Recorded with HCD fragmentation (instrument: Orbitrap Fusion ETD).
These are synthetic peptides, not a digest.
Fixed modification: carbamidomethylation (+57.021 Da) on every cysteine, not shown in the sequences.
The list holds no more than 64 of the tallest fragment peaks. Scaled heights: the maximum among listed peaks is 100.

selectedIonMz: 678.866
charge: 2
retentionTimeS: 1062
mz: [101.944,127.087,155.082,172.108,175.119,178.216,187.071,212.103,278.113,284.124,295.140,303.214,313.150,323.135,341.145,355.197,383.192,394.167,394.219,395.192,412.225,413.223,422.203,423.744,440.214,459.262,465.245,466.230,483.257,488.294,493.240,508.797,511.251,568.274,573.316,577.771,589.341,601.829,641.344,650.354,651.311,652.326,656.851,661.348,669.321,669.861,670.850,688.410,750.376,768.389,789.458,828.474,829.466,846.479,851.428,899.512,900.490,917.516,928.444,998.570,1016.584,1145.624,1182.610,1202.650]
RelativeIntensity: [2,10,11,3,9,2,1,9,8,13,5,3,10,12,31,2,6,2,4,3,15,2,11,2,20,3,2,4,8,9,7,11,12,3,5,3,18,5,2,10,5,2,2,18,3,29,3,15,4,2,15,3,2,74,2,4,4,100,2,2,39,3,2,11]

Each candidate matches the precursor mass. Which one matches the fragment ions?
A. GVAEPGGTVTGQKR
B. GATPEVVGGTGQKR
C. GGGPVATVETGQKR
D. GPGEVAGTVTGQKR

The answer is D, GPGEVAGTVTGQKR. Matches among the b and y ions: 14 for A, 7 for B, 7 for C and 26 for D.

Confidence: high
Peaks accounted for: 127.09 a2, 155.08 b2, 175.12 y1, 187.07 internal GE, 212.10 b3, 284.12 internal PGE, 303.21 y2, 313.15 a4, 323.14 b4-H2O, 341.15 b4, 383.19 internal PGEV, 412.23 a5, 413.22 a5 isotope, 422.20 b5-H2O, 423.74 y8++, 440.21 b5, 459.26 y9++, 483.26 a6, 488.29 y4, 493.24 b6-H2O, 508.80 y10++, 511.25 b6, 568.27 b7, 573.32 y11++, 589.34 y5, 601.83 y12++, 641.34 y13-H2O++, 650.35 y13++, 651.31 b8-H2O, 652.33 b8-H2O isotope, 669.32 b8, 669.86 parent-H2O++, 688.41 y6, 750.38 b9-H2O, 768.39 b9, 789.46 y7, 828.47 y8-H2O, 829.47 y8-H2O isotope, 846.48 y8, 851.43 b10-H2O, 899.51 y9-H2O, 900.49 y9-NH3, 917.52 y9, 998.57 y10-H2O, 1016.58 y10, 1145.62 y11, 1182.61 b13, 1202.65 y12